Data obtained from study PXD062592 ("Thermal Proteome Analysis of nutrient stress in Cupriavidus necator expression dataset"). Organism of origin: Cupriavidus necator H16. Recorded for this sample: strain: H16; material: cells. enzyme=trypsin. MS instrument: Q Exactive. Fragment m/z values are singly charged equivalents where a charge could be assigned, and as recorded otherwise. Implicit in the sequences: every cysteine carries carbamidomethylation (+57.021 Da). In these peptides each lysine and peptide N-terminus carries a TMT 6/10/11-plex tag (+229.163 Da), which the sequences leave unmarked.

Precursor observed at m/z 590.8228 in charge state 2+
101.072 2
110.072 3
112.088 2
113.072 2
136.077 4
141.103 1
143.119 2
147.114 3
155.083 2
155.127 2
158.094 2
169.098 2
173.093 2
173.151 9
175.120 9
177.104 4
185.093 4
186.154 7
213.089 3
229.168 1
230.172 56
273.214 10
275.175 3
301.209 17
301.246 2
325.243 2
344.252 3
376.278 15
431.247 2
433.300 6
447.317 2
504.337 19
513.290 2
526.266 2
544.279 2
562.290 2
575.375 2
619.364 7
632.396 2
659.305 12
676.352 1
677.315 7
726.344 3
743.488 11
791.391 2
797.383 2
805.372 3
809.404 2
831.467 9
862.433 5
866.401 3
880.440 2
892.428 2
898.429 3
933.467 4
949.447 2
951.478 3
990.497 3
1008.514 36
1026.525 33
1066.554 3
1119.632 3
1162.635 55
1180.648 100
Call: ACTDAGK
Match probability: 0.99
Elemental formula: C43[13C]8H87N11[15N]2O16S | Calculated monoisotopic mass: 1179.6324 Da | Error: -1.1 ppm | Intensity explained: 49% | Protein's organism: Cupriavidus necator | Precursor neutral mass: 1179.631 Da | Order not fixed by the main ion series: C2-T3
Assignments: tag ion (230.17), a1 (273.21), b1 (301.21), y1 (376.28), y2 (433.30), y3 (504.34), b3-H2O (544.28), b3 (562.29), y4 (619.36), b4-H2O (659.31), b4 (677.32), b6 (805.37), y6-H2O (862.43), y6 (880.44), parent (1180.65)